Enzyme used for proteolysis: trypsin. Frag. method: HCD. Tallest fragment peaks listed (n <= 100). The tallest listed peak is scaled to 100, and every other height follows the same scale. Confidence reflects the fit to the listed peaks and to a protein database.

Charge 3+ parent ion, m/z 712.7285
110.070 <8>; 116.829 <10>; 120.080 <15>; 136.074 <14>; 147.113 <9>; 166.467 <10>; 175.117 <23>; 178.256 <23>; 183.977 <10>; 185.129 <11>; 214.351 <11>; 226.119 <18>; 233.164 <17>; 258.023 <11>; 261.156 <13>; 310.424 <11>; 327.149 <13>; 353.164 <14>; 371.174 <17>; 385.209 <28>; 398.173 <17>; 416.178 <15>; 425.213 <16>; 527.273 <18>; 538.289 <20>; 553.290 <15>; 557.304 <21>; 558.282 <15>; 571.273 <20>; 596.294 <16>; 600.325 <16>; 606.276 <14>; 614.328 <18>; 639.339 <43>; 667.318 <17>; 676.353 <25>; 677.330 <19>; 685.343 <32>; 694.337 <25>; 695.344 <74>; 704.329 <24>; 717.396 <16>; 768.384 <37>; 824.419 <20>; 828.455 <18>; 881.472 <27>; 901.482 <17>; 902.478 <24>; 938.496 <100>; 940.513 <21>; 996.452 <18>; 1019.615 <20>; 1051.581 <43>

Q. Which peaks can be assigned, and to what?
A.
m/z 175.117: y1+
m/z 425.213: y3+
m/z 538.289: y4+
m/z 639.339: y5+
m/z 768.384: y6+
m/z 881.472: y7+
m/z 938.496: y8+
m/z 1051.581: y9+
m/z 261.156: b2+
m/z 676.353: b6+
m/z 901.482: b8+
m/z 553.290: y10-NH3++
m/z 557.304: b5-H2O+
m/z 558.282: b5-NH3+
m/z 233.164: a2+
m/z 185.129: internal-LA
m/z 226.119: internal-PQ
m/z 385.209: internal-SVTP
m/z 120.080: Imm-F
m/z 136.074: Imm-Y

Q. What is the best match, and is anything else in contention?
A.
#1 FLQSVTPQLALGLETLYSR	99%